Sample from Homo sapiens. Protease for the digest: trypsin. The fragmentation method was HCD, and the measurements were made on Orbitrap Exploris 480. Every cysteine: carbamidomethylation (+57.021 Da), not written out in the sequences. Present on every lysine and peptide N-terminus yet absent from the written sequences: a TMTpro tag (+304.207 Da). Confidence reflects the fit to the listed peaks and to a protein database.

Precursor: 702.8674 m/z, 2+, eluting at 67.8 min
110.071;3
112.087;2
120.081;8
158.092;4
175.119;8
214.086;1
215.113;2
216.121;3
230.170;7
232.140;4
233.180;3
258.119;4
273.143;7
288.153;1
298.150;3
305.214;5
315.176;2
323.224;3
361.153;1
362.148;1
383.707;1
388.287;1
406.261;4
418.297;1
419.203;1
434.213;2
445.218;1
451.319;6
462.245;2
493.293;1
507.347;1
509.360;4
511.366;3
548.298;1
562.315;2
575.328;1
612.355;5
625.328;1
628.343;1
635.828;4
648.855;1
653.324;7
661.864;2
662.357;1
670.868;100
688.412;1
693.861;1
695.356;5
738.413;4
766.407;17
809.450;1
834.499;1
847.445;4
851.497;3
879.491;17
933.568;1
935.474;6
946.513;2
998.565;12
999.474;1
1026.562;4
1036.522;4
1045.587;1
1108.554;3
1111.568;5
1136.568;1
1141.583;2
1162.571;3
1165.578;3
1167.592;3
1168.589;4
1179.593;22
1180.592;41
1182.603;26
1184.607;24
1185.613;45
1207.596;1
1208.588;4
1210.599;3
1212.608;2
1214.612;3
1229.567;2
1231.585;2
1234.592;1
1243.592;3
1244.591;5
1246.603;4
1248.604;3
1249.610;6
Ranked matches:
- TSCLLFM[+15.9949]GR (confidence 0.99)
Theoretical neutral mass: 1403.7226 Da
Neutral mass: 1403.720 Da
Fragment assignments:
- precursor-CH4SO(2+), 670.87
- b_5, 879.49
- b_4, 766.41
- a_6, 998.57
- y_1, 175.12
- imm(F), 120.08
- b_3, 653.32
- y_8-CH4SO, 935.47
- intact tag, 305.21
- y_2, 232.14
- b_1, 406.26
- y_1-NH3, 158.09
- a_4, 738.41
- b_6, 1026.56
- a_5, 851.50
- y_4-CH4SO, 462.25
- b_8-H2O, 1212.61
- imm(R-NH3), 112.09
- y_2-NH3, 215.11
- y_3-CH4SO, 315.18
- a_3, 625.33
- b_2, 493.29
- precursor-H2O(2+), 693.86
- y_6-CH4SO, 688.41
- y_3-NH3, 362.15
- y_5-CH4SO, 575.33
- y_8, 999.47